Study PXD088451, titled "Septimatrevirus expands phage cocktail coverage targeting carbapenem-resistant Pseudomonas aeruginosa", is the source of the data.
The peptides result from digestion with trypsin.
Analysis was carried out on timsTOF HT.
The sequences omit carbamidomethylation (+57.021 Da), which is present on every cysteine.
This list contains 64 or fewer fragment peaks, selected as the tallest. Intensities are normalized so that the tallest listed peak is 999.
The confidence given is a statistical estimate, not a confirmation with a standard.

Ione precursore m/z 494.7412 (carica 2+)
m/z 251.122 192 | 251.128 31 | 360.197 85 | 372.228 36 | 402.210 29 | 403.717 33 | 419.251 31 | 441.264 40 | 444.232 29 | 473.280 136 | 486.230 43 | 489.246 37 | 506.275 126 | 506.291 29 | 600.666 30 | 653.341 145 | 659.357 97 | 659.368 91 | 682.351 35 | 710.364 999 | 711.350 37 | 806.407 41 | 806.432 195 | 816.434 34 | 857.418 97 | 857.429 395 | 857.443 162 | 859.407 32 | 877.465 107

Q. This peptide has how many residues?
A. It contains 8 residues.

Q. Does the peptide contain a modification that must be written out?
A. No, there is none to report.

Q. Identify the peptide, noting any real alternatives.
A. MFGFSIMR (firm, 99%)

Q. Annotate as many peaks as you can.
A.
y6	710.364
y7	857.429
a2	251.122
y5	653.341
y4	506.275
prec-NH3^2+	486.230
y4-NH3	489.246
y3	419.251
y3-NH3	402.210